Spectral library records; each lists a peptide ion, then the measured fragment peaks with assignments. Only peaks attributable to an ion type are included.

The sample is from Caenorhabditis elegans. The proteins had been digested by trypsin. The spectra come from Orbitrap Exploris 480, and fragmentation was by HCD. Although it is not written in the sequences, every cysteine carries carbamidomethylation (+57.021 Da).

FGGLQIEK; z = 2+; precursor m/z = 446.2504
```text
120.080, 100 immonium F
129.102, 9 y1-H2O
130.085, 4 y1-NH3
143.117, 5 int. GL-CO
147.112, 8 y1
171.112, 3 int. GL
177.101, 7 a2
205.096, 6 b2
228.133, 2 int. GGL
242.149, 2 int. LQ
258.144, 2 y2-H2O
262.116, 4 b3
276.154, 3 y2
299.169, 2 int. GLQ
356.191, 3 int. GGLQ
389.239, 4 y3
500.269, 3 y4-NH3
517.297, 3 y4
630.383, 2 y5
687.407, 8 y6
727.395, 1 y7-NH3
744.422, 28 y7
```
Match probability: 99%

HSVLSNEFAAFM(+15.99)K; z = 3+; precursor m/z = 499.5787
```text
120.080, 100 immonium F
129.102, 10 y1-H2O
130.086, 3 y1-NH3
147.112, 5 y1
187.108, 2 int. SV
191.117, 5 int. FA-CO
207.086, 2 b2-H2O
219.112, 6 int. FA
225.097, 11 b2
230.149, 7 y2-CH4SO
244.092, 3 int. NE
262.643, 2 b5^2+
290.148, 9 int. FAA
292.147, 3 y5^2+
294.147, 17 y2
295.109, 3 int. FM(+15.99)
310.662, 2 b6-H2O^2+
324.165, 17 b3
365.682, 2 y6^2+
375.180, 2 b7-H2O^2+
377.216, 9 y3-CH4SO
384.185, 2 b7^2+
409.254, 3 a4
437.183, 4 int. AAFM(+15.99)
437.250, 22 b4
441.215, 14 y3
448.253, 13 y4-CH4SO
506.272, 13 b5-H2O
512.250, 23 y4
519.289, 22 y5-CH4SO
524.282, 10 b5
583.288, 35 y5
620.314, 7 b6-H2O
638.322, 18 b6
666.358, 11 y6-CH4SO
730.356, 12 y6
739.369, 4 a7
749.356, 6 b7-H2O
750.339, 9 b7-NH3
767.364, 30 b7
897.408, 2 b8-NH3
914.437, 2 b8
```
Match probability: 99%

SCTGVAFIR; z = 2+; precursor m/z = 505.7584
```text
120.080, 13 immonium F
131.081, 11 int. TG-CO
133.042, 3 immonium C(cam)
159.075, 3 int. TG
175.118, 14 y1
220.075, 14 a2
234.089, 2 int. CT-CO
248.069, 30 b2
261.158, 3 int. FI
262.084, 18 int. CT
271.176, 4 y2-NH3
288.204, 4 y2
349.118, 4 b3
373.218, 13 y7-H2O^2+
388.128, 5 b4-H2O
435.270, 7 y3
489.285, 3 y4-NH3
605.376, 14 y5
662.397, 58 y6
746.421, 3 y7-NH3
763.443, 100 y7
```
Match probability: 99%